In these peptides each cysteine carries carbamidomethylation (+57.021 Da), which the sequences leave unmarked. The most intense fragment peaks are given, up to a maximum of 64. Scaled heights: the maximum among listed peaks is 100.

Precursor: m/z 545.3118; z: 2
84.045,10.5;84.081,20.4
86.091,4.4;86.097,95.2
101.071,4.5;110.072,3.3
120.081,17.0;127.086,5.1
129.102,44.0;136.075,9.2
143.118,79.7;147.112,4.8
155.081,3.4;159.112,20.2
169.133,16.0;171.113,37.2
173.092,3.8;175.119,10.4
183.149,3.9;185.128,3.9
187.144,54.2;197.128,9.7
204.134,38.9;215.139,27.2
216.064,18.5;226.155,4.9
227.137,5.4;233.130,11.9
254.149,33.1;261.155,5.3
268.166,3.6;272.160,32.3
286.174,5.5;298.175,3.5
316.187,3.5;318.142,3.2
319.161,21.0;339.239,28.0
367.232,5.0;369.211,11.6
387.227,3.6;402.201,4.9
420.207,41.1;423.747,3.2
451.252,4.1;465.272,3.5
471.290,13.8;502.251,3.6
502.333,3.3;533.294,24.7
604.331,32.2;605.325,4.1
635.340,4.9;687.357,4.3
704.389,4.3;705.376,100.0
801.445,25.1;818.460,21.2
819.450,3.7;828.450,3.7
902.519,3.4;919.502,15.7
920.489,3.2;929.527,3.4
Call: GLTITAITDGK - 99%
Modified residues: none | Formula: C47H84N12O17 | Precursor error: +1.2 ppm | Intensity explained: 73% | Bonds covered: 9 of 10 | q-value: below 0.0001 | Protein match: DNA-directed RNA polymerase subunit beta' (rpoC, Q8DS47) | Location: 824-834 | Species: Streptococcus mutans | Measured neutral mass: 1088.609 Da | Order not shown by the fragments: G1-L2
Matched peaks: 705.376 (y7), 86.097 (imm(L/I)), 143.118 (a2), 187.144 (int. LT-CO), 129.102 (y1-H2O), 420.207 (y4), 204.134 (y2), 171.113 (b2), 254.149 (b3-H2O), 272.160 (b3), 604.331 (y6), 215.139 (int. LT), 533.294 (y5), 818.460 (y8), 319.161 (y3), 84.081 (imm(K-NH3)), 919.502 (y9), 197.128 (int. LT-H2O), 286.174 (int. ITA), 367.232 (b4-H2O), 402.201 (y4-H2O), 147.112 (y1), 451.252 (y9-H2O(2+)), 185.128 (int. AI), 173.092 (int. TA), 268.166 (int. ITA-H2O), 316.187 (int. TIT), 298.175 (int. TIT-H2O), 155.081 (int. TA-H2O)

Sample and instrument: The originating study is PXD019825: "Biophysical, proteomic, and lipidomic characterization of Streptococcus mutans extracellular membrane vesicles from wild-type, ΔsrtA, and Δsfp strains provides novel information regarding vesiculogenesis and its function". Sample source (organism): Streptococcus mutans serotype C. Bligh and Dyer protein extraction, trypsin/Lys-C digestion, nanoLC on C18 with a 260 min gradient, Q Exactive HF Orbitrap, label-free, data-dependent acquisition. Sample conditions: material: cytoplasmic membrane; medium: Terleckyj defined medium; genotype: sfp deletion. The protease used was trypsin. Instrument: Q Exactive HF.